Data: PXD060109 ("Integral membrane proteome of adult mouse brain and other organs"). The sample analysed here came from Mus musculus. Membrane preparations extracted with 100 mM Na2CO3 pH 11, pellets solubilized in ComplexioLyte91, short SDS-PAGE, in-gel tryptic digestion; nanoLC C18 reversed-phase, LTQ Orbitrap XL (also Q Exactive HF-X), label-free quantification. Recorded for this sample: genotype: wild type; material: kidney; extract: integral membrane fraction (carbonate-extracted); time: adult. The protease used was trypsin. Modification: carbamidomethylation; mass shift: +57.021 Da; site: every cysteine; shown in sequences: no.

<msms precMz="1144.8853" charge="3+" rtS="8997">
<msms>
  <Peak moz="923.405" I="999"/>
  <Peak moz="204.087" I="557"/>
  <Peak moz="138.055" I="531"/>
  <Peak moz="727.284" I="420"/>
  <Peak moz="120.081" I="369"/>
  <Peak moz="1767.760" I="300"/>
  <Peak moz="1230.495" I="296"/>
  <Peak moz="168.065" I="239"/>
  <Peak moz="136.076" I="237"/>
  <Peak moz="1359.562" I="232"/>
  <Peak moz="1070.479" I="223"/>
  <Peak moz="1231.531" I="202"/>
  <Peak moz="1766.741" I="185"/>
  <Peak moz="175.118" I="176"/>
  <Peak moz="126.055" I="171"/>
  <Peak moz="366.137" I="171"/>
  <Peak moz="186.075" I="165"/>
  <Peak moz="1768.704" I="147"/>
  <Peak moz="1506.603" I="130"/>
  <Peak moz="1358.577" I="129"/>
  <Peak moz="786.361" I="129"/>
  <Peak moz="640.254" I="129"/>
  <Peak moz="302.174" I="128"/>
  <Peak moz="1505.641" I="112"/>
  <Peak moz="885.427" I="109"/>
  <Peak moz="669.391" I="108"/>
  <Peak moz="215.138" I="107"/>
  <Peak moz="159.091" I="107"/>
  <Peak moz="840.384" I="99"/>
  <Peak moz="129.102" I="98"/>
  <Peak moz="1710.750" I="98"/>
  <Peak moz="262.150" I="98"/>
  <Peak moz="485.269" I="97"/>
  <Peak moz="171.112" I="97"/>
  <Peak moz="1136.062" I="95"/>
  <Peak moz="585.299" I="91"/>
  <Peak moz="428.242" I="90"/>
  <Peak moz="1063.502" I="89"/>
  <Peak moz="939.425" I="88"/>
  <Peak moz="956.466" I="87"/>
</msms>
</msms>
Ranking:
  VDSNQELVALGLSNLIGGFFQCFPVSCSMSR: 90%
Modified residues: only the fixed ones | Theoretical neutral mass: 3431.6312 Da | Explained intensity: 43% | Cleavages seen: 12 of 30 | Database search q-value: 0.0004 | From protein: Solute carrier family 26 member 6 (Slc26a6, Q8CIW6) | Order not fixed by the main ion series: V1-L7, L10-I16, G17-F19, F20-Q21, P24-V25, C27-M29
Assigned peaks: imm F = 120.081, internal VA = 171.112, y1 = 175.118, y2 = 262.150, y5 = 640.254, y6 = 727.284, b7 = 786.361, b8 = 885.427, y8 = 923.405, b9 = 956.466, y9 = 1070.479, y10 = 1230.495, y12 = 1505.641, y15 = 1766.741